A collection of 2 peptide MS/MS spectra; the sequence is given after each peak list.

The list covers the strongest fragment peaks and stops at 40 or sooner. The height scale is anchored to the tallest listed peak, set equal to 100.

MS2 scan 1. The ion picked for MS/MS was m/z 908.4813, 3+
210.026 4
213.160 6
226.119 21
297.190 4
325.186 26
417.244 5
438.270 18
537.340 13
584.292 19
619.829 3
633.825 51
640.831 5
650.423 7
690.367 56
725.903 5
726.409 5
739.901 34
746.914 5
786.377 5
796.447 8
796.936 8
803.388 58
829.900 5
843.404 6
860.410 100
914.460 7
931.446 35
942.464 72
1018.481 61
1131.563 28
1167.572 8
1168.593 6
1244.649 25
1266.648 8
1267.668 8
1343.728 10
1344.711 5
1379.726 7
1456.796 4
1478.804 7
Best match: AGGSRVEEGVPQVLVLISAGPSSDEIR via the M+1 peak
Posterior probability: 90%
Monoisotopic mass: 2721.4297 Da
Neutral mass: 2722.422 Da (M+1 peak)
Identified fragments: internal VL at 213.16 | internal PQ at 226.12 | internal VPQ at 325.19 | y3 at 417.24 | internal PQVL at 438.27 | internal PQVLV at 537.34 | b12^2+ at 584.29 | b13^2+ at 633.83 | internal PQVLVL at 650.42 | b14^2+ at 690.37 | b15^2+ at 739.90 | b8 at 786.38 | b16^2+ at 796.45 | y7 at 803.39 | y8 at 860.41 | y9 at 931.45 | b10 at 942.46 | y10 at 1018.48 | y11 at 1131.56 | b12 at 1167.57 | y12 at 1244.65 | b13 at 1266.65 | b14 at 1379.73 | y14 at 1456.80 | b15 at 1478.80

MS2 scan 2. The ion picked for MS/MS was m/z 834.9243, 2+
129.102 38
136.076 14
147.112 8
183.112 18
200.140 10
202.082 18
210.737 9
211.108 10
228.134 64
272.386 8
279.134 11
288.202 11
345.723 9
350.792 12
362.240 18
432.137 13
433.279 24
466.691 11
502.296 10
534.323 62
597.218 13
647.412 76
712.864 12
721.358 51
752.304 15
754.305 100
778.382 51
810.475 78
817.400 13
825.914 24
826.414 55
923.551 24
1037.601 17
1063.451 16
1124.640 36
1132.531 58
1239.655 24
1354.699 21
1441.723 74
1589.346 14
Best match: INSDDSNLYLTASKK
Posterior probability: 99%
Monoisotopic mass: 1667.8366 Da
Neutral mass: 1667.834 Da
Identified fragments: y1-H2O at 129.10 | imm(Y) at 136.08 | y1 at 147.11 | a2 at 200.14 | internal NS at 202.08 | b2-NH3 at 211.11 | b2 at 228.13 | y3 at 362.24 | internal NSDD at 432.14 | y4 at 433.28 | y5 at 534.32 | y6 at 647.41 | y13^2+ at 721.36 | y14^2+ at 778.38 | y7 at 810.48 | p-H2O^2+ at 825.91 | p-NH3^2+ at 826.41 | y8 at 923.55 | y9 at 1037.60 | y10 at 1124.64 | y11 at 1239.66 | y12 at 1354.70 | y13 at 1441.72

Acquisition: Sample source (organism): Homo sapiens. Protease used: trypsin. The spectra were recorded with HCD fragmentation.